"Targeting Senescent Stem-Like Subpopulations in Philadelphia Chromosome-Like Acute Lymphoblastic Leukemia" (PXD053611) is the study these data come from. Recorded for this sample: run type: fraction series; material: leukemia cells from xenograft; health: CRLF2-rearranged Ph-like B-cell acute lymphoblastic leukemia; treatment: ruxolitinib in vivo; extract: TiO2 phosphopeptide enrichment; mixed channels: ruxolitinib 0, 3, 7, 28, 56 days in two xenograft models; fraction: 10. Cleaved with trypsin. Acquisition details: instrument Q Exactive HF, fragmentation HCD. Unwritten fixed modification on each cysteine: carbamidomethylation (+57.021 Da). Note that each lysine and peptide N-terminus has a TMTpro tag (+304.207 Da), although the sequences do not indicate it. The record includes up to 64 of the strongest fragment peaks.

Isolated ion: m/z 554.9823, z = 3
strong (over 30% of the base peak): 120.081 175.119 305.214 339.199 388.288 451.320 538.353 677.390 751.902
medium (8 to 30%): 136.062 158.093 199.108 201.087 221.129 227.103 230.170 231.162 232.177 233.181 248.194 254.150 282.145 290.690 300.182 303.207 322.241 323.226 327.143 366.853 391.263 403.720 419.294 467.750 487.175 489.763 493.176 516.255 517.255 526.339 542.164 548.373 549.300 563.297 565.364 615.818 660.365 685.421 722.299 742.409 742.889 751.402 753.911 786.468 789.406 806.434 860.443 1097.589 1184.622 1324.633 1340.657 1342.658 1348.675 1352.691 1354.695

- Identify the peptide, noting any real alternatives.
  1) RTDEATFSK, probability 0.99

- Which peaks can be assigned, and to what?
  y1 451.320
y2 538.353
y3 685.421
y4 786.468
b1++ 231.162
b3 677.390
b3++ 339.199
b4 806.434
b4++ 403.720
b6++ 489.763
b7++ 563.297
y8-H2O 1184.622
b3-NH3 660.365
b4-NH3 789.406
b5-NH3 860.443
F immonium 120.081
cleaved tag 305.214

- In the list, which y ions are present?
  y1, y2, y3 and y4.